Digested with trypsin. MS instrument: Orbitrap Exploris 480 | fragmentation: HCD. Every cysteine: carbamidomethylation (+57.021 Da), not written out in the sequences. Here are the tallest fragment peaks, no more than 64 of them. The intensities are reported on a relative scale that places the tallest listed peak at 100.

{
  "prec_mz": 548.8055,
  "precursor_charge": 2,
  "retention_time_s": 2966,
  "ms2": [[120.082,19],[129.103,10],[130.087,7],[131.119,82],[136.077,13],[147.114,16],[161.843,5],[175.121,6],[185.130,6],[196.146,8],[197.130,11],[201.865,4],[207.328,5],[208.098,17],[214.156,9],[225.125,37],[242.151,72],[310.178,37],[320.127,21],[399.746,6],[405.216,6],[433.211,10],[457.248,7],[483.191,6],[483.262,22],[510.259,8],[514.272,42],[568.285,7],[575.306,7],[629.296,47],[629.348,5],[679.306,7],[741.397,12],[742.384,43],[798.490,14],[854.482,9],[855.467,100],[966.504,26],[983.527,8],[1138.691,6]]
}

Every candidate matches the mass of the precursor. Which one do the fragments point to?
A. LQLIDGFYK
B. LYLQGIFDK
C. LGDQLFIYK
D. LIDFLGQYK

A fits best. Number of matched b and y ions: 9 for A, 2 for B, 3 for C and 3 for D.

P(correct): 99%
Fragment ions:
| m/z | ion |
|---|---|
| 120.082 | imm. F |
| 129.103 | y1-H2O |
| 130.087 | y1-NH3 |
| 136.077 | imm. Y |
| 147.114 | y1 |
| 214.156 | a2 |
| 225.125 | b2-NH3 |
| 242.151 | b2 |
| 310.178 | y2 |
| 320.127 | internal DGF |
| 433.211 | internal IDGF |
| 457.248 | y3 |
| 483.191 | internal DGFY |
| 483.262 | y8-H2O++ |
| 514.272 | y4 |
| 629.296 | y5 |
| 742.384 | y6 |
| 855.467 | y7 |
| 966.504 | y8-NH3 |
| 983.527 | y8 |